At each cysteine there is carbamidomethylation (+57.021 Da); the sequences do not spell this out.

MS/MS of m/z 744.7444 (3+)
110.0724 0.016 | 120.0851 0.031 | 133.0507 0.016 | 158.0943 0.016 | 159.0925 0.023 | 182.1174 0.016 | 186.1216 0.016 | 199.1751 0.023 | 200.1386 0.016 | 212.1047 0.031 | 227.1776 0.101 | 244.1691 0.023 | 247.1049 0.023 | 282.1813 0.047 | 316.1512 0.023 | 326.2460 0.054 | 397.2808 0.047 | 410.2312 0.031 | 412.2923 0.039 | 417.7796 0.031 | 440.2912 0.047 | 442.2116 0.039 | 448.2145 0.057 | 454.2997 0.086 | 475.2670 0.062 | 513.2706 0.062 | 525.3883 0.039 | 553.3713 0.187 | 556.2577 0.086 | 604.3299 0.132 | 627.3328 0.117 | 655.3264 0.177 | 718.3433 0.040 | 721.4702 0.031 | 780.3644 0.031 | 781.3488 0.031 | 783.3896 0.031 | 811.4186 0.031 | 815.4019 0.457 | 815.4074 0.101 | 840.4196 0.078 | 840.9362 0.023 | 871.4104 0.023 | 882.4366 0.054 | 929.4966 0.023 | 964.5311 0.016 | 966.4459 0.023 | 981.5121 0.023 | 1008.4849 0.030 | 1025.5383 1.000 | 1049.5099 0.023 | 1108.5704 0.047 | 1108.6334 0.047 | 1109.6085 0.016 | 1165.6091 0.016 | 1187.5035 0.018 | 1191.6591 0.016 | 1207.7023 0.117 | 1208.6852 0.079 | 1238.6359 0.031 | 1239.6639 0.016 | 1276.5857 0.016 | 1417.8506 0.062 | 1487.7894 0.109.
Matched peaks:
mz,ion
158.0943,y1-NH3
212.1047,internal-PN
227.1776,b2
282.1813,internal-PAL
326.2460,b3
397.2808,b4
442.2116,internal-PALC
454.2997,b5
475.2670,y5
513.2706,y10(2+)
553.3713,b6
556.2577,internal-PALCN
655.3264,internal-PALCNV
718.3433,y7
721.4702,b8
783.3896,y15-NH3(2+)
815.4019,y8
840.4196,y16(2+)
1025.5383,y10
1108.6334,b11
1207.7023,b12
1238.6359,y12
1417.8506,b14
Candidates:
1) LLVAGVPALCNVPIPNEAAGTR 0.99
Modified residues: only the fixed ones
Calculated monoisotopic mass: 2231.2096 Da
Error: +0.8 ppm

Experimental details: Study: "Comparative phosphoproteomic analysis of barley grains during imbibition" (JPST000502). The digestion used trypsin. The data come from TripleTOF 5600.